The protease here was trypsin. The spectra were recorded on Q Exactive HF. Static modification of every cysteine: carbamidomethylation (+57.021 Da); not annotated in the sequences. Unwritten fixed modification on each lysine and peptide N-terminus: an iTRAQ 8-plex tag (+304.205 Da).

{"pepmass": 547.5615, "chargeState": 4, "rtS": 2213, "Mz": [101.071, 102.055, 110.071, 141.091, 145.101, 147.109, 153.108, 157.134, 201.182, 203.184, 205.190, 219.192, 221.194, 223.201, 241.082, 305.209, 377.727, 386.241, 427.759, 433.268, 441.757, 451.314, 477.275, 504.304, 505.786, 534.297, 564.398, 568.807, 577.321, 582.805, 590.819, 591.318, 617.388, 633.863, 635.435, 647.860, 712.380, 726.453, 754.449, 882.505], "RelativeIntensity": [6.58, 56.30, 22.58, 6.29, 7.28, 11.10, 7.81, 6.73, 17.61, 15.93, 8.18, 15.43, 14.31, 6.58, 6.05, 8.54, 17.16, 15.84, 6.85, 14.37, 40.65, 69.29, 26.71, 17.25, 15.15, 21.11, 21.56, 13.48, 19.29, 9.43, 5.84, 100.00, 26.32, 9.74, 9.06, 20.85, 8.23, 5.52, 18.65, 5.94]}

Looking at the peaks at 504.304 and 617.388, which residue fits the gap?
Peak-to-peak difference 113.084; matches leucine or isoleucine (L/I), residue mass 113.084.

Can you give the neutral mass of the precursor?
Neutral mass: 2186.217 Da; formula: (m/z − 1.00728) × 4.

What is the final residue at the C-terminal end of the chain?
Lysine, i.e. K.

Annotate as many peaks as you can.
b9^2+ at 591.318 | y1 at 451.314 | imm E at 102.055 | b5^2+ at 441.757 | b6^2+ at 477.275 | b3 at 617.388 | imm H at 110.071 | y2 at 564.398 | b8^2+ at 534.297 | b10^2+ at 647.860 | b4 at 754.449 | b2 at 504.304 | b4^2+ at 377.727 | b7^2+ at 505.786 | b1 at 433.268 | b9-NH3^2+ at 582.805 | y3 at 635.435 | whole tag at 305.209 | b11^2+ at 712.380 | imm Q at 101.071 | b5 at 882.505 | a4 at 726.453

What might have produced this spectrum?
QALHQAGGNLEEALK - almost certain

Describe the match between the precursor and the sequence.
Computed m/z 547.5640, giving -4.6 ppm error.

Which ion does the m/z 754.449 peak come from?
For m/z 754.449, the assignment is b4: the first 4 residues (QALH), charge 1+.

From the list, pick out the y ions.
y1, y2 and y3.